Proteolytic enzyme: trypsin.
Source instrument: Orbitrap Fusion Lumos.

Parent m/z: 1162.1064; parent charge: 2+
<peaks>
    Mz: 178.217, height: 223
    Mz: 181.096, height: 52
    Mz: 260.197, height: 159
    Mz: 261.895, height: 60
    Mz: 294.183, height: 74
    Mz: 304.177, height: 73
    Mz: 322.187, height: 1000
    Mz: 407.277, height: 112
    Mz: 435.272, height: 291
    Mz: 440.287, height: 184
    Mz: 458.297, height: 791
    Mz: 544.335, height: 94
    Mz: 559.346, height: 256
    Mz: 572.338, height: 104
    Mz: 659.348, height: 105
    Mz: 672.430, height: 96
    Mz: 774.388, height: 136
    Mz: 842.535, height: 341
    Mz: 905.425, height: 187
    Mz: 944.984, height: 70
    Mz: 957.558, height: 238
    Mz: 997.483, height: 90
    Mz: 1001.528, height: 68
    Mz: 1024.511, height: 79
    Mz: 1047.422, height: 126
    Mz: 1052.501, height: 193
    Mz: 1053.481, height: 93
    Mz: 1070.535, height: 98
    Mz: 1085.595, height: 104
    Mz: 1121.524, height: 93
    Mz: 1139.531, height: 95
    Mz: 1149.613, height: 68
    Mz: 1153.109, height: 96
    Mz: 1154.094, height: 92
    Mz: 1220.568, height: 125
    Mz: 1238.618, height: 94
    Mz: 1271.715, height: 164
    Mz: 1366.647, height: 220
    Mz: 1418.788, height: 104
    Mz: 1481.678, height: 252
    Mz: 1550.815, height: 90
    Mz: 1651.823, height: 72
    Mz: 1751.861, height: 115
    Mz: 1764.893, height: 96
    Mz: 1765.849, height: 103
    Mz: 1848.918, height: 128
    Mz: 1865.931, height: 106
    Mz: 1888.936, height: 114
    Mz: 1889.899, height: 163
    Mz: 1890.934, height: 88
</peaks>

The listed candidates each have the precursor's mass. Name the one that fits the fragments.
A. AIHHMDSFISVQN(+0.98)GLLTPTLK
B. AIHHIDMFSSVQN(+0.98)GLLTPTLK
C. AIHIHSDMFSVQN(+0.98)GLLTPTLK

Option: C; peptide: AIHIHSDMFSVQN(+0.98)GLLTPTLK. How many b and y ions does each candidate match? 16 for A, 18 for B and 24 for C.

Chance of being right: 0.99
Fragment annotation: 260.197 = y2, 304.177 = b3-H2O, 322.187 = b3, 407.277 = a4, 435.272 = b4, 440.287 = y4-H2O, 458.297 = y4, 544.335 = a5, 559.346 = y5, 572.338 = b5, 672.430 = y6, 774.388 = b7, 842.535 = y8, 905.425 = b8, 944.984 = y17²⁺, 957.558 = y9, 1001.528 = y18²⁺, 1052.501 = b9, 1121.524 = b10-H2O, 1139.531 = b10, 1153.109 = prec-H2O²⁺, 1220.568 = b11-H2O, 1238.618 = b11, 1271.715 = y12, 1366.647 = b12, 1418.788 = y13, 1481.678 = b13, 1751.861 = y16, 1764.893 = b16, 1848.918 = b17-NH3, 1865.931 = b17, 1888.936 = y17